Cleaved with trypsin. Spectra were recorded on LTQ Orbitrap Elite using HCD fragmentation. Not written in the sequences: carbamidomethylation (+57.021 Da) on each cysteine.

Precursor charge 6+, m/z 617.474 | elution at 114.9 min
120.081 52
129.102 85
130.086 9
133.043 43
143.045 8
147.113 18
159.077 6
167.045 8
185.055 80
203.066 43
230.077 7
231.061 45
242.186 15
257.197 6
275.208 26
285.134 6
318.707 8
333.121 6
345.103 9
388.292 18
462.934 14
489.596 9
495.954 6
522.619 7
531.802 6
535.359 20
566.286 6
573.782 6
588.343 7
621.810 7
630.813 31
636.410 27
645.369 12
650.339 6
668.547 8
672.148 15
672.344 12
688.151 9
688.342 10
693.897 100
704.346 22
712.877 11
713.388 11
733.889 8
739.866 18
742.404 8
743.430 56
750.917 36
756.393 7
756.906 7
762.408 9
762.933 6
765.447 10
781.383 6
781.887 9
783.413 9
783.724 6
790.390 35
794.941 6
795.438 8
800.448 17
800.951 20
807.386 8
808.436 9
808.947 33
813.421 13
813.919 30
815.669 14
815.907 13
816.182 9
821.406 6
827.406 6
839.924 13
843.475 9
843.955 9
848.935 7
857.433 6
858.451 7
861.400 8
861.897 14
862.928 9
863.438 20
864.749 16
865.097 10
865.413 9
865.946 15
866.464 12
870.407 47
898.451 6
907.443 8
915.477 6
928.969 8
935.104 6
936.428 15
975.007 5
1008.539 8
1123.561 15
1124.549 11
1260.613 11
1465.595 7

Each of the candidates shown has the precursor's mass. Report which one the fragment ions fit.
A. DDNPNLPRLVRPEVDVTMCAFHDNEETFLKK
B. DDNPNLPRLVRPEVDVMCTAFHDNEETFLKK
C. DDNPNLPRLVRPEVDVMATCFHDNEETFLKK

The answer is B.

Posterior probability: 99%
Peak annotations: 147.113 is y1; 275.208 is y2; 388.292 is y3; 535.359 is y4; 636.410 is y5; 318.707 is y5^2+; 765.447 is y6; 1008.539 is y8; 1123.561 is y9; 1260.613 is y10; 630.813 is y10^2+; 704.346 is y11^2+; 739.866 is y12^2+; 790.390 is y13^2+; 870.407 is y14^2+; 231.061 is b2; 345.103 is b3; 808.436 is b14^2+; 865.946 is b15^2+; 915.477 is b16^2+; 129.102 is y1-H2O; 130.086 is y1-NH3; 257.197 is y2-H2O; 621.810 is y10-H2O^2+; 781.383 is y13-H2O^2+; 861.400 is y14-H2O^2+; 861.897 is y14-NH3^2+; 857.433 is b15-NH3^2+; 203.066 is a2; 333.121 is int(CTA); 120.081 is imm. F; 133.043 is imm. C(cam); 781.887 is y13-H2O^2+ M+1